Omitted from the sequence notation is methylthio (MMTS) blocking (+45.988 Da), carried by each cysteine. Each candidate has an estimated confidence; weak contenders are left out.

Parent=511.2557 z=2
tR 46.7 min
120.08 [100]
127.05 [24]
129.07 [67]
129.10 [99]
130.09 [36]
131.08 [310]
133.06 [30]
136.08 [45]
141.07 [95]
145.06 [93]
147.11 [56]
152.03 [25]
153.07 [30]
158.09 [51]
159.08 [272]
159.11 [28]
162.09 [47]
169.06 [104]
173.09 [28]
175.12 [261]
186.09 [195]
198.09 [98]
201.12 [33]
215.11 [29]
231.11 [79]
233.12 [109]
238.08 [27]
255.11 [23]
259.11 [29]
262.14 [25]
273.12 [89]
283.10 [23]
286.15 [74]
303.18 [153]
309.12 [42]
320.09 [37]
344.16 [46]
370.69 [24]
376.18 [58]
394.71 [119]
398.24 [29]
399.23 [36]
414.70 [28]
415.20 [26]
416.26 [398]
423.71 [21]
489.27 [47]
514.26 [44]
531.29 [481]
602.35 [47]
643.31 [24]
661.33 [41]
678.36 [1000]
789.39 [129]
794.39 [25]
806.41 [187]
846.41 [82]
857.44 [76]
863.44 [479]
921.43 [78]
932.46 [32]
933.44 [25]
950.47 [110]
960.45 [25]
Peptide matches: {"ASGQFDLQR": "near certain"}
Elemental formula: C43H68N14O15
Explained intensity: 77%
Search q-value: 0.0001
Order not fixed by the main ion series: none
Labelled peaks: 678.36 y5 | 531.29 y4 | 863.44 y7 | 416.26 y3 | 131.08 a2 | 159.08 b2 | 175.12 y1 | 186.09 internal-GQ | 806.41 y6 | 303.18 y2 | 789.39 y6-NH3 | 394.71 y6-H2O^2+ | 950.47 y8 | 120.08 immonium F | 198.09 b3-H2O | 141.07 b2-H2O | 145.06 internal-SG | 273.12 internal-SGQ | 846.41 y7-NH3 | 286.15 y2-NH3 | 158.09 y1-NH3 | 344.16 b4 | 514.26 y4-NH3 | 661.33 y5-NH3 | 399.23 y3-NH3 | 932.46 y8-H2O | 933.44 y8-NH3 | 127.05 internal-SG-H2O | 255.11 internal-SGQ-H2O | 423.71 y7-NH3^2+

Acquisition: The sample was obtained from Marchantia polymorpha. Cleavage enzyme: trypsin. Spectra from Orbitrap Exploris 480, fragmentation method HCD.